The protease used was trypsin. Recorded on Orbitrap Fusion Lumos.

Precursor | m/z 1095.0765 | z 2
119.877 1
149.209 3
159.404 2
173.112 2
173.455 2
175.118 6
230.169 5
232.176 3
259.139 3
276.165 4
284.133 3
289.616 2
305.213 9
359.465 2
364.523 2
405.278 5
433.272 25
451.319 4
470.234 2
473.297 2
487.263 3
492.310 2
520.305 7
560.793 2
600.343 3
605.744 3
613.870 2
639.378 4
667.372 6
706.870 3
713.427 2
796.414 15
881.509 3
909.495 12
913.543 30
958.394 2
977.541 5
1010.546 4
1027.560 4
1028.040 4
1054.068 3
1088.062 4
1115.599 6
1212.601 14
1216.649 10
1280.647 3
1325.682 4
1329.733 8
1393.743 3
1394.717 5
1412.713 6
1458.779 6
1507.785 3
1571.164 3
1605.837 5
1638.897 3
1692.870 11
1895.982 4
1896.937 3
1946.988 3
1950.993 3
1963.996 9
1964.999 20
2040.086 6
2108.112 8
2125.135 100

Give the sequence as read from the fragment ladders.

Precursor m/z = 1095.0765, charge = 2+, neutral mass = 2188.138 Da.

Stepping through the y ions from the C-terminus, beginning from water plus a proton (19.018):
y1 175.118: +156.100 = R
y2 276.165: +101.047 = T
y 977.541: +701.376 = a gap that this step does not resolve
y 1280.647: +303.106 = a gap that this step does not resolve
y 1393.743: +113.096 = L/I
Intact peptide (MH+) less the final y ion: 795.40 = a gap that this step does not resolve

b ladder (N-terminus first), start = proton (1.007):
b1 433.272: +432.265 = Q with the terminal +304.21
b2 520.305: +87.033 = S
b3 667.372: +147.067 = F
b4 796.414: +129.042 = E
b5 909.495: +113.081 = L/I
b6 1010.546: +101.051 = T
b8 1212.601: +202.055 = a gap, perhaps D + S
b9 1325.682: +113.081 = L/I
b10 1412.713: +87.031 = S
b12 1638.897: +226.184 = maybe L/I + L/I

The complement of y 276.165 lies 275.09 from b 1638.897: a gap, perhaps M(+15.99) + Q

That gives (tmtpro)-QSFELT{202.055}LS{226.184}{275.09}TR; these steps do not settle the rest. Leu and Ile weigh the same, so both are written L.

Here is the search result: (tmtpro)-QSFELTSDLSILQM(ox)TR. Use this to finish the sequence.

SD weighs 202.059, for the gap of 202.055.
IL weighs 226.168, for the gap of 226.184.
QM(ox) weighs 275.094, for the gap of 275.09.
The whole peptide comes to 2188.137 Da, against 2188.138 measured.

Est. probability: 99%
Marked peaks:
* 175.118 = y1
* 259.139 = y2-NH3
* 276.165 = y2
* 305.213 = intact tag
* 405.278 = a1
* 433.272 = b1
* 487.263 = y4-CH4SO
* 492.310 = a2
* 520.305 = b2
* 600.343 = y5-CH4SO
* 639.378 = a3
* 667.372 = b3
* 713.427 = y6-CH4SO
* 796.414 = b4
* 909.495 = b5
* 913.543 = y8-CH4SO
* 977.541 = y8
* 1010.546 = b6
* 1115.599 = y10-CH4SO
* 1212.601 = b8
* 1216.649 = y11-CH4SO
* 1280.647 = y11
* 1325.682 = b9
* 1329.733 = y12-CH4SO
* 1393.743 = y12
* 1394.717 = b10-H2O
* 1412.713 = b10
* 1458.779 = y13-CH4SO
* 1507.785 = b11-H2O
* 1605.837 = y14-CH4SO
* 1638.897 = b12
* 1692.870 = y15-CH4SO
* 1895.982 = b14-H2O
* 1896.937 = b14-NH3